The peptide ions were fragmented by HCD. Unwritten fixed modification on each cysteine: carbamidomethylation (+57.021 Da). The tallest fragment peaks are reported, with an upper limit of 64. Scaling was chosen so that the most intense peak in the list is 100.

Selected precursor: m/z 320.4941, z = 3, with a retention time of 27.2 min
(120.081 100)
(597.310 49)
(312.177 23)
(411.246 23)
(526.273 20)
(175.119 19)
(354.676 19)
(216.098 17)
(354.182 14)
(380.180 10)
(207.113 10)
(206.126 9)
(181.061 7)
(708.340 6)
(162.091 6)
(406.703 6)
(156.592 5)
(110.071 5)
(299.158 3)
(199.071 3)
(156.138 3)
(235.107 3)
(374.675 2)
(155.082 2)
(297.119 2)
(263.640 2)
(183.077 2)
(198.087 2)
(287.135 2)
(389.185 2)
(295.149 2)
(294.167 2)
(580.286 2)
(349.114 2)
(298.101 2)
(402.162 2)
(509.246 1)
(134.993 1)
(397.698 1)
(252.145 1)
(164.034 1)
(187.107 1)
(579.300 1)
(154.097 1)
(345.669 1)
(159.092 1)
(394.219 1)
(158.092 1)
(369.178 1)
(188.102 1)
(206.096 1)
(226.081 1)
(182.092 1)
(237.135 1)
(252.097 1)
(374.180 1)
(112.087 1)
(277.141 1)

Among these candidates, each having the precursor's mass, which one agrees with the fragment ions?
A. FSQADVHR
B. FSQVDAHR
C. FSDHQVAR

A
Ion matches (b and y): 11 for A, 7 for B and 3 for C.

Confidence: high
Peak identities: 120.081 (Imm-F) | 597.310 (y5) | 312.177 (y2) | 411.246 (y3) | 526.273 (y4) | 175.119 (y1) | 354.676 (y6-17^2+) | 216.098 (internal-SQ) | 354.182 (y6-18^2+) | 207.113 (a2) | 206.126 (y3^2+) | 708.340 (y6-17) | 406.703 (y7^2+) | 156.592 (y2^2+) | 110.071 (Imm-H) | 299.158 (y5^2+) | 235.107 (b2) | 263.640 (y4^2+) | 198.087 (internal-SQ-18) | 287.135 (internal-SQA) | 295.149 (y2-17) | 294.167 (y2-18) | 580.286 (y5-17) | 402.162 (internal-SQAD) | 509.246 (y4-17) | 397.698 (y7-18^2+) | 579.300 (y5-18) | 394.219 (y3-17) | 158.092 (y1-17) | 188.102 (internal-SQ-28) | 237.135 (internal-VH) | 112.087 (Imm-R-17)